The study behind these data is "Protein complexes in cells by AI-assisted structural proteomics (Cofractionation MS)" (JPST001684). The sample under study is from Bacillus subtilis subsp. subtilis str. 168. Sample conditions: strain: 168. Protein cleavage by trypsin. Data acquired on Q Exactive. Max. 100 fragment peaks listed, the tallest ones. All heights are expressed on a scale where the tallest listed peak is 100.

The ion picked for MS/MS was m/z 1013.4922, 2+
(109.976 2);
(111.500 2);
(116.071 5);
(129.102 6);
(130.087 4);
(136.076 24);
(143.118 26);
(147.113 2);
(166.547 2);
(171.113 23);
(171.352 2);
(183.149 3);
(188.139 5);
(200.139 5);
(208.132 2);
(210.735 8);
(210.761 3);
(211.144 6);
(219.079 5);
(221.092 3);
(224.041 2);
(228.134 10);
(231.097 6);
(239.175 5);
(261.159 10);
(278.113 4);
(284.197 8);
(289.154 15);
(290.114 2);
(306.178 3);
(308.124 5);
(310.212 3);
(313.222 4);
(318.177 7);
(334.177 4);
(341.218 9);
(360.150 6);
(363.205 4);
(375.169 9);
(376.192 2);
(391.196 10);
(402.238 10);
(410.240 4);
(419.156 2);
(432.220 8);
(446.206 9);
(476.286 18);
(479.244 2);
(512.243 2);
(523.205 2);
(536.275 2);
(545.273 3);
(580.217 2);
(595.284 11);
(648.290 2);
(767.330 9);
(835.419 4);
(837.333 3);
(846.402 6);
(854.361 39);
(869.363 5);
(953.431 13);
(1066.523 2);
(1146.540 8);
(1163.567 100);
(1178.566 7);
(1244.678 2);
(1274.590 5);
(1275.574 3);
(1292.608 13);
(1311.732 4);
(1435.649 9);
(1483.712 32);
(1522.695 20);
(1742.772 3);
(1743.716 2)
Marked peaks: [(147.113, "y_1 +K"), (261.159, "y_2 +N"), (318.177, "y_3 +G"), (432.220, "y_4 +N"), (595.284, "y_5 +Y"), (767.330, "y_7 +GD"), (854.361, "y_8 +S"), (953.431, "y_9 +V"), (1066.523, "y_10 +L"), (1163.567, "y_11 +P"), (1292.608, "y_12 +E"), (1522.695, "y_14 +SE[+14.0157]"), (1742.772, "y_16 +GY"), (171.113, "b_2 +GI"), (284.197, "b_3 +L"), (341.218, "b_4 +G"), (129.102, "y_1-H2O"), (130.087, "y_1-NH3"), (837.333, "y_8-NH3"), (1146.540, "y_11-NH3"), (1274.590, "y_12-H2O"), (1275.574, "y_12-NH3"), (143.118, "a_2"), (313.222, "a_4"), (183.149, "PL-CO internal"), (211.144, "PL internal"), (221.092, "GY internal"), (231.097, "SE[+14.0157] internal"), (278.113, "YN internal"), (290.114, "GYS-H2O internal"), (308.124, "GYS internal"), (310.212, "PLV internal"), (334.177, "LGY internal"), (523.205, "YSE[+14.0157]E internal"), (136.076, "imm. Y")]
Leading candidate: GILGYSE[+14.0157]EPLVSGDYNGNK
Reliability: strong
PTMs: methylation on E7 | Calculated monoisotopic mass: 2024.9691 Da | Error: +0.4 ppm | Bond coverage: 15 of 18 | Protein match: Glyceraldehyde-3-phosphate dehydrogenase 1 (gapA, P09124) | Taxon: Bacillus subtilis